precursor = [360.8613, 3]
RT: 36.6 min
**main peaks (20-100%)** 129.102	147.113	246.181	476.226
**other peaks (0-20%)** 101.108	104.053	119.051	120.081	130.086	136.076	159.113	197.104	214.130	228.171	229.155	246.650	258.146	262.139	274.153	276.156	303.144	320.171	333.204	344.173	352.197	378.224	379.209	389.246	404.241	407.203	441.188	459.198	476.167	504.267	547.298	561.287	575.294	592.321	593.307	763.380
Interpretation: YRSLGDLEK (0.99)
Formula: C47H77N13O16
Calculated monoisotopic mass: 1079.5611 Da
Precursor error: +0.9 ppm
Bonds covered: 6 of 8
Source protein: SWI/SNF-related matrix-associated actin-dependent regulator of chromatin subfamily A member 2 (Smarca2, Q6DIC0)
Residues: 1448-1456
Measured neutral mass: 1079.562 Da
Stretches of unproven order: Y1-R2, D6-L7
Peak identities: immonium K (101.108) | y1-H2O (129.102) | y1-NH3 (130.086) | immonium Y (136.076) | y1 (147.113) | y2-H2O (258.146) | y2 (276.156) | b2-NH3 (303.144) | b2 (320.171) | a3 (379.209) | b3 (407.203) | y4 (504.267) | y5 (561.287)

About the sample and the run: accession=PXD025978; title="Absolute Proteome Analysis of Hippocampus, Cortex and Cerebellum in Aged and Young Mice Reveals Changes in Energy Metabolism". Sample: Mus musculus. Recorded for this sample: strain: C57BL/10J; extract: SDS lysate, MED FASP LysC and trypsin digest. Protease used: trypsin. Instrument: Q Exactive HF (fragmentation by HCD).